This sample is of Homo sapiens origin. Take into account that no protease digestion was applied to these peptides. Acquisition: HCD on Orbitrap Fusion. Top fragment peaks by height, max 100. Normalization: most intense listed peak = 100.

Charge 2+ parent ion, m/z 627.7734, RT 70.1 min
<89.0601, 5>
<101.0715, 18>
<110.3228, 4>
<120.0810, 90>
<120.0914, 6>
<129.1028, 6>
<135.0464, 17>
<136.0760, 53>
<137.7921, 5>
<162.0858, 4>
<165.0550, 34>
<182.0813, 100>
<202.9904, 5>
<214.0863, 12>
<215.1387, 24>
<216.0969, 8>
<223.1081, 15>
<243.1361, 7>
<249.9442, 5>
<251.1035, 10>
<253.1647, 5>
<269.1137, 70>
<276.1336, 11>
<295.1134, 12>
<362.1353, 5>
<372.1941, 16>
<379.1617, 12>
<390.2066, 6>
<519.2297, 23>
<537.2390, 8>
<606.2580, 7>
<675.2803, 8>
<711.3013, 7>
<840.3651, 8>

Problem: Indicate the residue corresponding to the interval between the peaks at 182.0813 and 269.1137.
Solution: Observed difference: 87.0324. Matching residue: serine (S). Residue mass: 87.0320.

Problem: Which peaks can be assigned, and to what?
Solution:
- imm(Q), 101.0715
- imm(F), 120.0810
- imm(Y), 136.0760
- y_1, 182.0813
- a_2, 215.1387
- int. QS, 216.0969
- b_2, 243.1361
- y_2-H2O, 251.1035
- y_2, 269.1137
- int. FQ, 276.1336
- int. FM[Oxidation], 295.1134
- b_3-H2O, 372.1941
- y_3-H2O, 379.1617
- b_3, 390.2066
- b_4-H2O, 519.2297
- b_4, 537.2390
- b_5-H2O, 606.2580
- b_6, 711.3013
- b_7-H2O, 840.3651

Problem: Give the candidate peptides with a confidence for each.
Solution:
1. ELFM[Oxidation]SSFQSY (confidence 99%)